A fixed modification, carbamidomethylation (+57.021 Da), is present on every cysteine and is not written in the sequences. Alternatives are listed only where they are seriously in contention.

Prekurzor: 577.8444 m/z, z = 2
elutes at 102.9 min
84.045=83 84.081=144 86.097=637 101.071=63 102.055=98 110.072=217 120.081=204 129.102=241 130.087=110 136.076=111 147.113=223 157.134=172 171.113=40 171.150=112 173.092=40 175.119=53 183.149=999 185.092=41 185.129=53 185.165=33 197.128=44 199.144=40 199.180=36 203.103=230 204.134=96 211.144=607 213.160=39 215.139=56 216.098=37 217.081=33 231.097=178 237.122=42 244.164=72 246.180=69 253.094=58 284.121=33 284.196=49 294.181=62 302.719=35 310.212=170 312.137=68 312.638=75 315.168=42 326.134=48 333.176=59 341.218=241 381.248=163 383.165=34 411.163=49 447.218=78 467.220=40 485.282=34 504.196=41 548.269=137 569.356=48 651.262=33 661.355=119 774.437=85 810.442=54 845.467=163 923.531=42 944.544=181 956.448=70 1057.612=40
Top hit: PIVAILTNEGK (0.99)
PTMs: none; Elemental formula: C52H91N13O16; Monoisotopic mass: 1153.6707 Da; Mass error: +3.1 ppm; Explained intensity: 66%; Bond coverage: 10 of 10; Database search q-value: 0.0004; Species: Caenorhabditis elegans; Order not fixed by the main ion series: none
Identified fragments: 84.045 [Imm-E-18], 84.081 [Imm-K-17], 86.097 [Imm-L/I], 102.055 [Imm-E], 129.102 [y1-18], 130.087 [y1-17], 147.113 [y1], 157.134 [AI-28 internal], 171.113 [VA internal], 183.149 [a2], 185.129 [AI internal], 185.165 [IV-28 internal], 197.128 [LT-18 internal], 204.134 [y2], 211.144 [b2], 213.160 [IV internal], 215.139 [LT internal], 216.098 [TN internal], 284.196 [IVA internal], 310.212 [b3], 315.168 [y3-18], 333.176 [y3], 381.248 [b4], 447.218 [y4], 548.269 [y5], 661.355 [y6], 774.437 [y7], 845.467 [y8], 944.544 [y9], 1057.612 [y10]

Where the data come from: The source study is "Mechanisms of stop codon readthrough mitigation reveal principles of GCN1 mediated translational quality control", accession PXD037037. The study covers Caenorhabditis elegans and Homo sapiens. Enzymatic digestion was performed using trypsin. The instrument was Q Exactive HF, and the fragmentation method was HCD.